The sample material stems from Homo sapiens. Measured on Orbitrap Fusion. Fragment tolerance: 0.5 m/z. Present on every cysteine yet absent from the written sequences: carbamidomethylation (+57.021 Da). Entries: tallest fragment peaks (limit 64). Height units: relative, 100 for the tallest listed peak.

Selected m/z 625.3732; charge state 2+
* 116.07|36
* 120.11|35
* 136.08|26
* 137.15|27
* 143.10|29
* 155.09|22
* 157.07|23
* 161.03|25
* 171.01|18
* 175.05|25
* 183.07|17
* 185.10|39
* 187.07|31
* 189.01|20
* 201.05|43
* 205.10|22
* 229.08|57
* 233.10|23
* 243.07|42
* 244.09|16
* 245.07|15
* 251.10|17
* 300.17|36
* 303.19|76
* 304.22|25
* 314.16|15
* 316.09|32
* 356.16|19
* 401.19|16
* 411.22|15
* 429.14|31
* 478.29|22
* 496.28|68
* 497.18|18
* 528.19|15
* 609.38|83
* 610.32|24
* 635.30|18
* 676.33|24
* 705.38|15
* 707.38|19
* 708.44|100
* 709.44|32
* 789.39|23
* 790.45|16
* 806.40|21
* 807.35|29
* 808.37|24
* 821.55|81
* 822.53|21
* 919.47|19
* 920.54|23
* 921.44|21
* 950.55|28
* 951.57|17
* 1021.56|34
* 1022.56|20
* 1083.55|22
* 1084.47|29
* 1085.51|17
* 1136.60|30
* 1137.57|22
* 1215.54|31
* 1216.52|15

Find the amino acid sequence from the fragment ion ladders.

The precursor, m/z 625.3732 with charge state 2+, has neutral mass 1248.732 Da.

y series, read from the C-terminus, starting from water plus a proton (19.018):
y(n) 185.10: +166.08 = a gap of unknown composition
y(n) 496.28: +311.18 = a gap of unknown composition
y(n) 609.38: +113.10 = L/I
y(n) 708.44: +99.06 = V
y(n) 821.55: +113.11 = L/I
y(n) 950.55: +129.00 = E
y(n) 1021.56: +71.01 = A
y(n) 1136.60: +115.04 = D
Last y ion to MH+: 113.14 = L/I

b-ion ladder, read starting at the N-terminus, from a single proton (1.007):
b2 229.08: +228.07 = a gap that could be D + L/I, or E + V, or M + P, or N + N
b3 300.17: +71.09 = A
b4 429.14: +128.97 = E

Combined: LDAELVL[311.18 Da][166.08 Da]. These steps give only the mass of each gap. L stands for leucine or isoleucine, which have the same mass.

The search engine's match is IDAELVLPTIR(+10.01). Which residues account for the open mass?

311.18 Da is PTI, whose residues add up to 311.185.
166.08 Da is R(+10.01), whose residues add up to 166.109.
Calculated mass 1248.732 Da; observed 1248.732 Da.

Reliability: 0.99
Assignments: 185.10 = y1+, 201.05 = a2+, 229.08 = b2+, 300.17 = b3+, 401.19 = a4+, 411.22 = b4-H2O+ or y7++, 429.14 = b4+, 478.29 = y4-H2O+, 496.28 = y4+, 497.18 = y4+ M+1, 609.38 = y5+, 610.32 = y5+ M+1, 708.44 = y6+, 709.44 = y6+ M+1, 821.55 = y7+, 822.53 = y7+ M+1, 950.55 = y8+, 951.57 = y8+ M+1, 1021.56 = y9+, 1022.56 = y9+ M+1, 1136.60 = y10+, 1137.57 = y10+ M+1